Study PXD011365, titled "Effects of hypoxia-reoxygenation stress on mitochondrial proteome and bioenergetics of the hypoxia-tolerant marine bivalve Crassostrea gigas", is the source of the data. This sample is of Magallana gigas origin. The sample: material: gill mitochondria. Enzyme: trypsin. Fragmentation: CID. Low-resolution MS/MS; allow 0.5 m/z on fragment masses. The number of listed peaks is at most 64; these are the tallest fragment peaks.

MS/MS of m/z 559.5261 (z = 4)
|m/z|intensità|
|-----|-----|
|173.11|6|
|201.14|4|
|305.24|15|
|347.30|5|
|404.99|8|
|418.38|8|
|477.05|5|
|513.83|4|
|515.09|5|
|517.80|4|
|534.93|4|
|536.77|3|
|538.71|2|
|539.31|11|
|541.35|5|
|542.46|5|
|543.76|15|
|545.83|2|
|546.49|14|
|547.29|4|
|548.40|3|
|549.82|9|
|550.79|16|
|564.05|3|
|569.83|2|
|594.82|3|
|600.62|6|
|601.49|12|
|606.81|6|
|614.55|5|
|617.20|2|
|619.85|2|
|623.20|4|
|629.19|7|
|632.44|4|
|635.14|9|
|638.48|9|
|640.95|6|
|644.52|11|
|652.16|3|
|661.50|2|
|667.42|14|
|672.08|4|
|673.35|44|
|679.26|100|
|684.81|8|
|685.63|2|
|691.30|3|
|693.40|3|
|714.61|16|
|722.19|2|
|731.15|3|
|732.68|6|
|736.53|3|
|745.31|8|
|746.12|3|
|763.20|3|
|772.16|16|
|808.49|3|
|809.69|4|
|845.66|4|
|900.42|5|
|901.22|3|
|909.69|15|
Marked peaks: y3+ at 305.24, y4+ at 418.38, y5+ at 546.49, y6+ at 693.40, y7+ at 808.49, y18+++ at 679.26, b7+ at 745.31, b10++ at 550.79, b11++ at 601.49, b13++ at 714.61, b14++ at 772.16, b16++ at 909.69, b17+++ at 644.52, b18+++ or y18-H2O+++ at 673.35, y5+ iso1 at 547.29
Top hit: SLDADKDNKITPEDM[Oxidation]QISAK
Confidence: very high
Molecular formula: C92H155N25O37S | Calculated mass: 2234.0736 Da | Precursor error: +0.7 ppm | Intensity explained: 54% | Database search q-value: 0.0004 | Neutral mass: 2234.075 Da | Stretches of unproven order: S1-L2, D3-D7, N8-I10, P12-E13, S18-K20